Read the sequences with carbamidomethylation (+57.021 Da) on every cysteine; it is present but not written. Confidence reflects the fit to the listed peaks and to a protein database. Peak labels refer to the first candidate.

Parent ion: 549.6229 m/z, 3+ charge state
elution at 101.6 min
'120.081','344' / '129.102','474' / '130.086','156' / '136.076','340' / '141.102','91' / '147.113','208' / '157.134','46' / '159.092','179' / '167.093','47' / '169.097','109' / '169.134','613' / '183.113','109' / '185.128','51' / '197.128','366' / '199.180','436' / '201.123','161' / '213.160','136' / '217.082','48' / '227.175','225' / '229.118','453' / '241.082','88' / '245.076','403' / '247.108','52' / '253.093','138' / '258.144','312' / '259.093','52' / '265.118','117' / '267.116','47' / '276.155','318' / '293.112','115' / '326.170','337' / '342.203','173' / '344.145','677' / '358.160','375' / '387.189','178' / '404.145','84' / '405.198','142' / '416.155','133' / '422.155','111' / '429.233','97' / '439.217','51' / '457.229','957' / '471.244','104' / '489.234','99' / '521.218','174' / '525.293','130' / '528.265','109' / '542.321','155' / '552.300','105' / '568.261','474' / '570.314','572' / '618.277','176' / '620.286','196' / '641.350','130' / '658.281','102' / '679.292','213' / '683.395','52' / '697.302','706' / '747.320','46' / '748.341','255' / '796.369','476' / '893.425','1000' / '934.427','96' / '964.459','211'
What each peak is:
129.102: y1-H2O
130.086: y1-NH3
136.076: imm. Y
141.102: int. AP-CO
147.113: y1
157.134: int. IA-CO
169.097: int. AP
169.134: int. PV-CO
185.128: int. IA
197.128: int. PV
199.180: int. LI-CO
201.123: a2
213.160: int. VL
217.082: int. DE-CO
227.175: int. LI
229.118: b2
241.082: int. EE-H2O
245.076: int. DE
258.144: y2-H2O
259.093: int. EE
265.118: int. EY-CO
276.155: y2
293.112: int. EY
326.170: int. PVE
342.203: int. EVL
344.145: int. DEV
358.160: b3
387.189: y3-H2O
404.145: int. EYE-H2O
405.198: y3
422.155: int. EYE
429.233: a4
439.217: b4-H2O
457.229: b4
489.234: int. PVEY
542.321: a5
552.300: b5-H2O
568.261: y4
570.314: b5
618.277: int. PVEYE
679.292: y5-H2O
683.395: b6
697.302: y5
747.320: int. PVEYEE
796.369: y6
893.425: y7
964.459: y8
Sequence: IDEVLIAPVEYEEK
Certainty: high
Modifications: none | Monoisotopic mass: 1645.8451 Da | Backbone bonds with an ion: 12 of 13 | Source protein: Glutamate--tRNA ligase 1 (gltX1, P96551) | Species: Helicobacter pylori

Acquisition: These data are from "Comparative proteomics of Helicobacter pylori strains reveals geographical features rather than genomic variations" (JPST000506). Proteins were cut into peptides with trypsin.